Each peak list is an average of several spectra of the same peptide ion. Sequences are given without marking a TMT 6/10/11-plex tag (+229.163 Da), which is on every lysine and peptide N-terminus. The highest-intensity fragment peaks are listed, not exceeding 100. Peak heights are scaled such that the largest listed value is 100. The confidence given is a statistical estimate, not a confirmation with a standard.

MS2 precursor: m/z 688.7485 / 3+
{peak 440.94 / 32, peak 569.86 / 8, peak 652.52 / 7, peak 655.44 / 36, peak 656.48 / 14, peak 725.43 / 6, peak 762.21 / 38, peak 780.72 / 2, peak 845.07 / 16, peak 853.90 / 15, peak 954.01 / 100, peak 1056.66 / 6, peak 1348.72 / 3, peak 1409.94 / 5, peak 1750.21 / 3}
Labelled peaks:
440.94,y3²⁺ +FKK
569.86,y5²⁺ +EE
1409.94,y8 +AEA
762.21,y9²⁺ +I
655.44,b4
845.07,b11²⁺
656.48,b4 isotope
Ranking:
* AQIIAEAEEFKK (confidence 0.90)
PTMs: only the fixed ones
Monoisotopic mass: 2063.2235 Da
Bonds covered: 5 of 11

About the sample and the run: Organism(s): Zea mays. How were the ions fragmented? By CID. Expect fragment mass errors of up to 0.5 m/z.